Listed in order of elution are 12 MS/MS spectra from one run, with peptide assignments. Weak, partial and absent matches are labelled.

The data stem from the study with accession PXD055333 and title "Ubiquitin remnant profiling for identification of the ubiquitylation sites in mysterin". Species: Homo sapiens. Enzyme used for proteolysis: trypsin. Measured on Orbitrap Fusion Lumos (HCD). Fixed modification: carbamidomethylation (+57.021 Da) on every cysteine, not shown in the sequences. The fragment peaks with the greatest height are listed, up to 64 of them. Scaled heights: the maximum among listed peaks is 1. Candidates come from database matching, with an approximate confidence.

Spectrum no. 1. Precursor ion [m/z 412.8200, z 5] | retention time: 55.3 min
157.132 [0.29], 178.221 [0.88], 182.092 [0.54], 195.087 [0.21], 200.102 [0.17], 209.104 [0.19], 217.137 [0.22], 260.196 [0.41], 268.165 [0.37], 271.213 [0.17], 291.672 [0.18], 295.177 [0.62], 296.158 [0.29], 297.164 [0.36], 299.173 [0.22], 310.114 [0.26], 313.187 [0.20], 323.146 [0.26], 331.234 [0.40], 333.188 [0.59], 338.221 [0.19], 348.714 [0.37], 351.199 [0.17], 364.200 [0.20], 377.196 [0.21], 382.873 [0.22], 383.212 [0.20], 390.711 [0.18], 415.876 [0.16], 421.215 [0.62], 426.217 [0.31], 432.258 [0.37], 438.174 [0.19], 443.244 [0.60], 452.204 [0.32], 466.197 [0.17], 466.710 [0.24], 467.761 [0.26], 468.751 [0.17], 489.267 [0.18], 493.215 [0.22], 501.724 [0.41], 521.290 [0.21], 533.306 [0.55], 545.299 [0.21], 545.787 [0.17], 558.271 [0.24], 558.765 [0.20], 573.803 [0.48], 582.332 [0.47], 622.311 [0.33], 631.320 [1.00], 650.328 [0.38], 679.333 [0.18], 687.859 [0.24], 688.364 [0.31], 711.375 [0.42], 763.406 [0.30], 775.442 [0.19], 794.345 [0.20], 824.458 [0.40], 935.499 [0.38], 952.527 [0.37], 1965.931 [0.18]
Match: QAIMK[GG]LN[Deamidated]GHQLENHALK
Conf.: 90%
Other candidates: none found
Formula: C88H146N28O27S; Bonds covered: 12 of 16; Organism: Homo sapiens; Observed mass: 2059.064 Da
Matched peaks: 182.092 = b2-H2O; 195.087 = internal GH; 200.102 = b2; 209.104 = internal HA; 260.196 = y2; 291.672 = y5++; 295.177 = b3-H2O; 296.158 = b3-NH3; 310.114 = internal N[Deamidated]GH; 313.187 = b3; 323.146 = internal GHQ; 331.234 = y3; 382.873 = y10+++; 421.215 = y11+++; 426.217 = b4-H2O; 438.174 = internal N[Deamidated]GHQ; 467.761 = y8-H2O++; 545.299 = y9++; 545.787 = b9-H2O++; 573.803 = y10++; 582.332 = y5; 622.311 = y11-H2O++; 631.320 = y11++; 679.333 = y12-NH3++; 687.859 = y12++; 688.364 = y12++ isotope; 711.375 = y6; 824.458 = y7; 935.499 = y8-NH3; 952.527 = y8

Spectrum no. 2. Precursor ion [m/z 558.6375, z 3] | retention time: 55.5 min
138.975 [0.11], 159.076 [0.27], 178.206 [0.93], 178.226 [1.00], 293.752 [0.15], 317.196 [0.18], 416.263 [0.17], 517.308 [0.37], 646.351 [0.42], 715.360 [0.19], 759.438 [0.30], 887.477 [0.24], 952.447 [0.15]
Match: SAAQSVK[GG]QLETVAAR picked at isotope +1
Conf.: 90%
Other candidates: none found
Formula: C69H121N23O25; Bonds covered: 6 of 14; Organism: Homo sapiens; Observed mass: 1672.891 Da (M+1 peak)
Matched peaks: 159.076 = b2; 317.196 = y3; 416.263 = y4; 517.308 = y5; 646.351 = y6; 759.438 = y7

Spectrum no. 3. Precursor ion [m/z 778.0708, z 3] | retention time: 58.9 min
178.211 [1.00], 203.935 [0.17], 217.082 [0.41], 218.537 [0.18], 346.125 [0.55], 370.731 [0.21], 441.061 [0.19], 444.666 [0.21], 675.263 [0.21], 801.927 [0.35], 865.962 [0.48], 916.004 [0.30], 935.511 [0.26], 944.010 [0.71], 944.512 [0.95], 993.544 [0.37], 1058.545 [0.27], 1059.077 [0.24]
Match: SEEVGVQVFTK[GG]RPLDEQQK picked at isotope +1
Conf.: 60%
Other candidates: SEEVGVQVFTKRPLDEQQK[GG] picked at isotope +1 30%
The peaks do not settle the modification site.
Organism: Homo sapiens; Observed mass: 2331.191 Da (M+1 peak)
Matched peaks under the best match: 217.082 = b2; 346.125 = b3; 801.927 = y12++; 865.962 = y13++; 944.010 = y15++; 944.512 = y15++ isotope; 993.544 = y16++

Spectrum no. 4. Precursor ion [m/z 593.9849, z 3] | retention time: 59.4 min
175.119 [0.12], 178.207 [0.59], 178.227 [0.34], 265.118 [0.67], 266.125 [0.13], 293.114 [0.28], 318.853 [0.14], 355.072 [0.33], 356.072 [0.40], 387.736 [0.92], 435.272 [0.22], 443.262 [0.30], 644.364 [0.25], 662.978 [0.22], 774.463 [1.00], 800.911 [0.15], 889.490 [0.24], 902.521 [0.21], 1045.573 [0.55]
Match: YESLK[GG]GVDPK[GG]FLR
Conf.: 90%
Other candidates: none found
Formula: C80H126N22O24; Bonds covered: 7 of 12; Organism: Homo sapiens; Observed mass: 1778.933 Da
Matched peaks: 175.119 = y1; 265.118 = a2; 293.114 = b2; 387.736 = y5++; 435.272 = y3; 443.262 = internal SLK[GG]; 644.364 = y9++; 774.463 = y5; 889.490 = y6; 1045.573 = y8

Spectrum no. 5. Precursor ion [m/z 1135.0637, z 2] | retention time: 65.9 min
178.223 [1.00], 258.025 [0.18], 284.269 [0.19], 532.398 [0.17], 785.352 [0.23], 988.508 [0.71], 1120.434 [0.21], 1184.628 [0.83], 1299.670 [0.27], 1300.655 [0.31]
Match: MGGEAPELALDPVPQDASTK[GG]K picked at isotope +1
Conf.: 55%
Other candidates: other 45%
Observed mass: 2268.113 Da (M+1 peak)
Matched peaks: 785.352 = b8; 988.508 = y8; 1184.628 = y10; 1299.670 = y11

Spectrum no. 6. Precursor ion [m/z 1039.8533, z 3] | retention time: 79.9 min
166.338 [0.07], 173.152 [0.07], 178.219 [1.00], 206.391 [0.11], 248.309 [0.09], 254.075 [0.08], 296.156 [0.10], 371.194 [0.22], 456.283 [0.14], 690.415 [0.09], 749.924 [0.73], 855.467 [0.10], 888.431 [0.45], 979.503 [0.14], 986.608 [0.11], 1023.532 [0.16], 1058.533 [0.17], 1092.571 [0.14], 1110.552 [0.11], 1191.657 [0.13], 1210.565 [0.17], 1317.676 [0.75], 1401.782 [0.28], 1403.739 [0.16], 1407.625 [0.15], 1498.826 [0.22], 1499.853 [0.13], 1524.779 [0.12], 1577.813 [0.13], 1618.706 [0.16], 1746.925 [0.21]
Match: FSSSNSK[GG]TAGYYPNPPLVLSSDETLISK picked at isotope +1
Conf.: 90%
Other candidates: none found
Formula: C138H214N34O48; Bonds covered: 7 of 27; Organism: Homo sapiens; Observed mass: 3116.538 Da (M+1 peak)
Matched peaks: 690.415 = y6; 749.924 = y14++; 855.467 = y16++; 979.503 = y9; 1092.571 = y10; 1191.657 = y11; 1401.782 = y13; 1407.625 = b12; 1498.826 = y14; 1618.706 = b14

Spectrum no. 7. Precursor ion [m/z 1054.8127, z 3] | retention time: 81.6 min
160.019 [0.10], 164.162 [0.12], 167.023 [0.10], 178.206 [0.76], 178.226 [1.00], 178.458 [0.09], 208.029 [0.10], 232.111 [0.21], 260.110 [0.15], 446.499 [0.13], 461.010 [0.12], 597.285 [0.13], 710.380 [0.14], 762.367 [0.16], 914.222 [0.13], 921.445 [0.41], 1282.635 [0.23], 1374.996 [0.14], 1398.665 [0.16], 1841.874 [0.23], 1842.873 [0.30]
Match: CVICNECLDGVPFTVDSENK[GG]IYCVR picked at isotope +1
Conf.: 60%
Other candidates: other 40%
Observed mass: 3161.416 Da (M+1 peak)
Matched peaks: 232.111 = a2; 260.110 = b2; 597.285 = y4; 710.380 = y5; 921.445 = y14++; 1282.635 = y9; 1841.874 = y14; 1842.873 = y14 isotope

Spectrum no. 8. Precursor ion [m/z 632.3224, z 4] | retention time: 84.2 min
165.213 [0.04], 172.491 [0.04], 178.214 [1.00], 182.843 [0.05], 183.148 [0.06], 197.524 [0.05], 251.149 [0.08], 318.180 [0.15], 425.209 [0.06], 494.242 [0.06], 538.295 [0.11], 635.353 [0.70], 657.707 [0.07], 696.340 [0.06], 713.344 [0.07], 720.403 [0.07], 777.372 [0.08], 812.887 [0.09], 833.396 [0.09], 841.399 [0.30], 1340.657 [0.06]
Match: LHAW[Dioxidation]FSWLHQSQAGPLPLSYR
Conf.: 20%
Other candidates: LHAWFSW[Dioxidation]LHQSQAGPLPLSYR 20%; other 60%
The peaks do not settle the modification site.
Observed mass: 2525.260 Da
Matched peaks under the best match: 251.149 = b2; 318.180 = y5++; 425.209 = y3; 538.295 = y4; 635.353 = y5; 713.344 = b11++; 777.372 = b12++; 812.887 = b13++; 841.399 = b14++

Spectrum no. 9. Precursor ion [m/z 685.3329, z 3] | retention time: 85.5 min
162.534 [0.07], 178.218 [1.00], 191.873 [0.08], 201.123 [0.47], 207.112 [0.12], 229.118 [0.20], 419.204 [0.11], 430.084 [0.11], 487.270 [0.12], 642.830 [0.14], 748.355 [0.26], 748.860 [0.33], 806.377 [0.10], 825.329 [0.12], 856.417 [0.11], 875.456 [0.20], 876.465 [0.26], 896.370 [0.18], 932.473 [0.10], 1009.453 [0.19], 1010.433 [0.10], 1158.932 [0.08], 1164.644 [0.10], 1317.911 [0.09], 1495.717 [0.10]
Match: DIITDPFK[GG]LAEESDSMK picked at isotope +1
Conf.: 90%
Other candidates: none found
Formula: C88H141N21O33S; Bonds covered: 5 of 16; Organism: Homo sapiens; Observed mass: 2052.977 Da (M+1 peak)
Matched peaks: 201.123 = a2; 229.118 = b2; 487.270 = internal PFK[GG]; 748.355 = y12++; 748.860 = y12++ isotope; 825.329 = y7; 896.370 = y8; 1009.453 = y9; 1495.717 = y12

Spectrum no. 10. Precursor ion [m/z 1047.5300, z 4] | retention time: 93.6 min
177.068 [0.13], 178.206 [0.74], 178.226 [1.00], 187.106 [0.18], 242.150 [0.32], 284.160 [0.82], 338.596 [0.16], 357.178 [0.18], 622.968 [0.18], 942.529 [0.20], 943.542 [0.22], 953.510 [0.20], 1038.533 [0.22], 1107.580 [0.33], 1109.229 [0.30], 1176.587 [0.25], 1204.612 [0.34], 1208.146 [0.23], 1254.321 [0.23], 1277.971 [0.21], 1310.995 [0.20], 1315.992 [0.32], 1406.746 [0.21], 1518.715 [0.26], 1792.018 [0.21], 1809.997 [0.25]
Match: LQDAFSSIGQSCHLDLPQIAVVGGQSAGK[GG]SSVLENFVGR picked at isotope +1
Conf.: 55%
Other candidates: other 45%
Observed mass: 4186.091 Da (M+1 peak)
Matched peaks: 242.150 = b2; 357.178 = b3; 1038.533 = y20++; 1107.580 = y10; 1204.612 = y34+++; 1406.746 = y12

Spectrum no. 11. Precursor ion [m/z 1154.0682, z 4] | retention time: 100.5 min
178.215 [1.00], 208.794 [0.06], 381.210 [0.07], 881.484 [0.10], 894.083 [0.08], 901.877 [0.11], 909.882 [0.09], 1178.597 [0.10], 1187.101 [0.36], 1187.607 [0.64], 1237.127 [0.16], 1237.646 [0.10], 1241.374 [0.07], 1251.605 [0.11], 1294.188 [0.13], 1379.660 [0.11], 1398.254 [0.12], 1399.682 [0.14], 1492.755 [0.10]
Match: LTEVQDDKEEEEEENPLLVPLEEK[GG]AVLQEEQANLWFSK picked at isotope +1
Conf.: 55%
Other candidates: other 45%
Observed mass: 4612.244 Da (M+1 peak)
Matched peaks: 381.210 = y3; 1178.597 = y19-NH3++; 1187.101 = y19++; 1187.607 = y19++ isotope; 1251.605 = y10; 1379.660 = y11; 1398.254 = y23++; 1492.755 = y12

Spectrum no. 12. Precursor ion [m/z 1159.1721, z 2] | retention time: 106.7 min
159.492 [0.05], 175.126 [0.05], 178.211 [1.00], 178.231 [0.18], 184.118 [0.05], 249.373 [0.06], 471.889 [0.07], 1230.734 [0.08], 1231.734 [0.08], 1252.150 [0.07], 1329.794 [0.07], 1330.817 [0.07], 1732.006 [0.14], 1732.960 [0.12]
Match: AISAK[GG]GMTLVTPLQLLLFASK picked at isotope +1
Conf.: 60%
Other candidates: other 40%
Observed mass: 2316.330 Da (M+1 peak)
Matched peaks: 1230.734 = y11; 1231.734 = y11 isotope; 1329.794 = y12; 1732.006 = y16